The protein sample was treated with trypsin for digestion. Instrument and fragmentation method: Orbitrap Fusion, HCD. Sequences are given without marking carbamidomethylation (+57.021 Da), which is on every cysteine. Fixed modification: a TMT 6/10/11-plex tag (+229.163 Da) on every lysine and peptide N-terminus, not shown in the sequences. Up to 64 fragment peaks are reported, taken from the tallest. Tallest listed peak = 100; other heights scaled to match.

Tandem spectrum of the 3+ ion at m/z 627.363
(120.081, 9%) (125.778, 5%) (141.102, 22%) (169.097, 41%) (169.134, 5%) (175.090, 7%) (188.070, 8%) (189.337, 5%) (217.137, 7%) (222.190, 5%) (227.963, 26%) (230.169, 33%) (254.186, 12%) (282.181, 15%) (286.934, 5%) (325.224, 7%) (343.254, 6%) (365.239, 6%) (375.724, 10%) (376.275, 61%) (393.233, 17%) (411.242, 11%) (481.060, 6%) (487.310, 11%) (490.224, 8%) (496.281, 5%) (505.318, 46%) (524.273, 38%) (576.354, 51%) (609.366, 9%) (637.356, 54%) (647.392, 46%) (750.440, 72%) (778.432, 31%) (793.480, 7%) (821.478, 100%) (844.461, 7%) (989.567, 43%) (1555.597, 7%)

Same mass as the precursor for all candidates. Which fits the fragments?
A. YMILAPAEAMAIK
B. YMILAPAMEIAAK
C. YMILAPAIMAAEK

Answer: C

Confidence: near certain
Peak assignments: y1 at 376.275 | y2 at 505.318 | y3 at 576.354 | y4 at 647.392 | y5 at 778.432 | b1 at 393.233 | b2 at 524.273 | b3 at 637.356 | b4 at 750.440 | b5 at 821.478 | b7 at 989.567 | y2-H2O at 487.310 | a1 at 365.239 | a2 at 496.281 | a3 at 609.366 | a5 at 793.480 | AP-CO internal at 141.102 | AP internal at 169.097 | LAP internal at 282.181 | whole tag at 230.169